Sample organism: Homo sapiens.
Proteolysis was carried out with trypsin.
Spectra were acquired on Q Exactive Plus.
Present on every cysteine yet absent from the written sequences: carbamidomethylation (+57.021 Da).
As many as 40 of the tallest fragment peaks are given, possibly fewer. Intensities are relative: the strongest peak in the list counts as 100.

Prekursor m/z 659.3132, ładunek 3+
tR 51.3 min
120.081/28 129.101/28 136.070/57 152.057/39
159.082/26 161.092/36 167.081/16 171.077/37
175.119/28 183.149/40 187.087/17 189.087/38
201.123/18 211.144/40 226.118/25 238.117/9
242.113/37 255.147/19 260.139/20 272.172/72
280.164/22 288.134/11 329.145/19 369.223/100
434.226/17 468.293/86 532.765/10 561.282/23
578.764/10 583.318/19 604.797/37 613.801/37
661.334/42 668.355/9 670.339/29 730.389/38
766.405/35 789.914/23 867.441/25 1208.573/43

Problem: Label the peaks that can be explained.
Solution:
m/z 175.119: y(1)
m/z 272.172: y(2)
m/z 369.223: y(3)
m/z 468.293: y(4)
m/z 583.318: y(5)
m/z 730.389: y(6)
m/z 867.441: y(7)
m/z 434.226: y(7) 2+
m/z 189.087: b(2)
m/z 255.147: y(2)-NH3
m/z 532.765: y(9)-H3PO4 2+
m/z 561.282: y(10)-H3PO4 2+
m/z 1208.573: y(11)-H3PO4
m/z 604.797: y(11)-H3PO4 2+
m/z 661.334: y(12)-H3PO4 2+
m/z 766.405: y(14)-H3PO4 2+
m/z 171.077: b(2)-H2O
m/z 242.113: b(3)-H2O
m/z 329.145: b(4)-H2O
m/z 161.092: a(2)
m/z 183.149: int(PL-CO)
m/z 201.123: int(LS)
m/z 211.144: int(PL)
m/z 120.081: imm F

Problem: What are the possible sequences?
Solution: TSASPLLSGS[Phospho]QHFDVPPR
Confidence in the match: 95%

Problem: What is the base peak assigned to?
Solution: m/z 369.223: y(3), the last 3 residues (PPR), charge 1+.